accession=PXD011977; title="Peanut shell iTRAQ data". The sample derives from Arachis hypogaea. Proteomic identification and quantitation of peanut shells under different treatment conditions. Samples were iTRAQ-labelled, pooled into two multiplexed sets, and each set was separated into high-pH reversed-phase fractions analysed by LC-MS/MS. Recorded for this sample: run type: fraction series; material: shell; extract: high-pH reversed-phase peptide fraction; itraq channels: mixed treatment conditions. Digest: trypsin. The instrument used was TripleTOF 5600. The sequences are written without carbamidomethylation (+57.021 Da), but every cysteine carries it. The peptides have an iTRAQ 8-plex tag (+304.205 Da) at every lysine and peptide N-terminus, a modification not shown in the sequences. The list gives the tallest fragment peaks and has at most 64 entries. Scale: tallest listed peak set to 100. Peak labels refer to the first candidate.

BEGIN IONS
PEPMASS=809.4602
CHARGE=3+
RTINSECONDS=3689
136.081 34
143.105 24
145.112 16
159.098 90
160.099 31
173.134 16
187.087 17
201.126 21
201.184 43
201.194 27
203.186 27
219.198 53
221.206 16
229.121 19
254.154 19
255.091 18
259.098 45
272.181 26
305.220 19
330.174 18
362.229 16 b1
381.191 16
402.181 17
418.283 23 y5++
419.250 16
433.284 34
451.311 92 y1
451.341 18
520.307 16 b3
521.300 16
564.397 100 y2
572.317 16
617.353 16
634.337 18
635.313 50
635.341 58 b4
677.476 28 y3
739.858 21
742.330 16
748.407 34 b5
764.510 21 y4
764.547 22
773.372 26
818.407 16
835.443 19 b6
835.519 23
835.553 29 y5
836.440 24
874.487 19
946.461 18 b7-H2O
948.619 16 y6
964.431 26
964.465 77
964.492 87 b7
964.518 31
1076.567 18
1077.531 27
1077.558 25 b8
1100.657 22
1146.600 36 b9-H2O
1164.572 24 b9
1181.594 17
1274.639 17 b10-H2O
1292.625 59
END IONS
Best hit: GASDISEISQWIASIIK
Reliability: almost certain
Calculated monoisotopic mass: 2425.3678 Da; Error: -3.7 ppm; Matched intensity: 35%; Bonds covered: 14 of 16; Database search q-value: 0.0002; Measured neutral mass: 2425.359 Da; Stretches of unproven order: A2-S3, Q10-W11